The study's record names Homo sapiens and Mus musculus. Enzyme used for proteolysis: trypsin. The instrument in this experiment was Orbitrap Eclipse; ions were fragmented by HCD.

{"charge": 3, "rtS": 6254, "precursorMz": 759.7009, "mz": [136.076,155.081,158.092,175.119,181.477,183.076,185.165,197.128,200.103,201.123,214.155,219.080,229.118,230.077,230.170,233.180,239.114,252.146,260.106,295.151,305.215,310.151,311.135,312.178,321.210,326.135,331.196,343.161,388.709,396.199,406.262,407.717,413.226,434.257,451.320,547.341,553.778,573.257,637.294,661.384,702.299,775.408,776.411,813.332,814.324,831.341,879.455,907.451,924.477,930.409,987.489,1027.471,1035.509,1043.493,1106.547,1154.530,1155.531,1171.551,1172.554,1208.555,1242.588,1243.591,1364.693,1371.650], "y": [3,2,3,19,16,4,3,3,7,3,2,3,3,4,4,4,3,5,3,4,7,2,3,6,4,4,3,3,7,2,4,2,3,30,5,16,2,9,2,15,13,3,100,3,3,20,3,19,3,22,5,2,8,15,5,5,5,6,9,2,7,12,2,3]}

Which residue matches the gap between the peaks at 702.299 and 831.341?
The distance between the peaks is 129.042, which fits the residue mass of glutamate (E), 129.043.

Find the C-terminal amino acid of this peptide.
That is arginine (R).

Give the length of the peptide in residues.
It has 16 residues.

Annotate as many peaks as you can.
{"y1+": 175.12, "y2+": 312.18, "y3+": 413.23, "y4+": 573.26, "y5+": 702.30, "y6+": 831.34, "y7+": 930.41, "y8+": 1043.49, "y9+": 1171.55, "y10+": 1242.59, "b1+": 434.26, "b2+": 547.34, "b3+": 661.38, "b4+": 776.41, "b5+": 907.45, "b6+": 1035.51, "b7+": 1106.55, "y1-NH3+": 158.09, "y2-NH3+": 295.15, "y3-NH3+": 396.20, "y6-H2O+": 813.33, "y9-NH3+": 1154.53, "a1+": 406.26, "a5+": 879.46, "int QA": 200.10, "int VE-CO": 201.12, "int VE": 229.12, "int ND": 230.08, "int TH": 239.11, "int MQ": 260.11, "int LND": 343.16, "tag ion": 305.22, "y9-NH3+ isotope": 1155.53, "y9+ isotope": 1172.55}

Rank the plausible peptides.
[TMTpro]-ELNDMQAQLVEEC[Carbamidomethyl]THR [99%]

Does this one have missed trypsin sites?
No site was missed.

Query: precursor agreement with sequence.
The mass error is -1.8 ppm, as the calculated m/z is 759.7023.

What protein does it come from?
Rho-associated protein kinase 1 (Rock1, P70335, Mus musculus), residues 1058 to 1073.

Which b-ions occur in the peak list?
b1, b2, b3, b4, b5, b6 and b7.